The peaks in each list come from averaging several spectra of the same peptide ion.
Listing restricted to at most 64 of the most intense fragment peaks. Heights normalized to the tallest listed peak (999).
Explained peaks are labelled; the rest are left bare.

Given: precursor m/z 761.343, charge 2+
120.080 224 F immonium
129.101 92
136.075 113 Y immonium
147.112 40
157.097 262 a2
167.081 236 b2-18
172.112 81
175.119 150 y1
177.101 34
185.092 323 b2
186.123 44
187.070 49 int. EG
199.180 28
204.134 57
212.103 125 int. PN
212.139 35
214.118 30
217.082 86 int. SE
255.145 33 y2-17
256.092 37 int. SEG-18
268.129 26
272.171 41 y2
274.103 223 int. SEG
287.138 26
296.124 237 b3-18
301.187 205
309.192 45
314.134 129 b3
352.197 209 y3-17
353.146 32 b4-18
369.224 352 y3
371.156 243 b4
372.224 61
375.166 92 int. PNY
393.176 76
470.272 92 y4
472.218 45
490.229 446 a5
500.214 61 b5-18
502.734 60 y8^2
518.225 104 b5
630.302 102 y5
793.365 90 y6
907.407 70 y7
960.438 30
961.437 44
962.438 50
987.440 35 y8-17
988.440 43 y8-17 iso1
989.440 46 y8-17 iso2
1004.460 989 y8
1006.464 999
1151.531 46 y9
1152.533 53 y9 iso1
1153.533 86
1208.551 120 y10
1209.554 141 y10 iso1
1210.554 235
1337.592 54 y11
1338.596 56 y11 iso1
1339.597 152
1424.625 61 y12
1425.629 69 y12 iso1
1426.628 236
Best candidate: PSEGFPNYC(+57.02)TPPR
Match probability: 0.99
Monoisotopic mass: 1520.6718 Da
Share of listed intensity explained: 68%
Protein's organism: Homo sapiens

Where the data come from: Sample organism: Homo sapiens. Fragmentation used: HCD.